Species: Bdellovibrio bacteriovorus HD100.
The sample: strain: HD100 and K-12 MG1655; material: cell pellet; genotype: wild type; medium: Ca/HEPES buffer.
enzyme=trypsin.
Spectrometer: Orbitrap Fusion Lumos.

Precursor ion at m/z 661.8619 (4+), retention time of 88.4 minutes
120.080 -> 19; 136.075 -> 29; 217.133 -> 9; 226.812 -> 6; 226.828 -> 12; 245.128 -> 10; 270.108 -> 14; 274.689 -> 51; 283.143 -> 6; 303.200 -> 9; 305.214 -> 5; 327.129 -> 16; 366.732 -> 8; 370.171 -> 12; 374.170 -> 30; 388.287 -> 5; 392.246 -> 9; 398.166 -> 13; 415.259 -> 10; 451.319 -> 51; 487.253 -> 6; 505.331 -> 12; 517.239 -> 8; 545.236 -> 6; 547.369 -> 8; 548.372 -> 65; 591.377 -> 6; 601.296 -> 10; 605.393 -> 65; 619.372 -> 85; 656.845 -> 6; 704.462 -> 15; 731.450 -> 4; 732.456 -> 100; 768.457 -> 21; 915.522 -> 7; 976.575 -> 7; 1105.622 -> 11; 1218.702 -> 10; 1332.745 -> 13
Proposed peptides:
1. [+304.2071]-SLNLPFELNPGDGAFYGPK[+304.2071] (99%)
Calculated monoisotopic mass: 2643.4194 Da | Cleavages seen: 13 of 18 | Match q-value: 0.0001 | Protein: Threonine--tRNA ligase (thrS, Q6MML0) | Protein positions: 455-473 | Taxon: Bdellovibrio bacteriovorus | Residues the ladder does not order: P5-F6, P10-A14
Ions assigned: 451.32 y1, 548.37 y2, 274.69 y2++, 605.39 y3, 303.20 y3++, 768.46 y4, 915.52 y5, 656.85 y10++, 392.25 b1, 505.33 b2, 619.37 b3, 732.46 b4, 976.58 b6, 1105.62 b7, 1218.70 b8, 1332.75 b9, 591.38 a3, 704.46 a4, 217.13 internal-PF-CO, 245.13 internal-PF, 270.11 internal-PGD, 327.13 internal-PGDG, 374.17 internal-PFE, 398.17 internal-PGDGA, 487.25 internal-LPFE, 545.24 internal-PGDGAF, 601.30 internal-PFELN, 120.08 Imm-F, 136.08 Imm-Y, 305.21 intact tag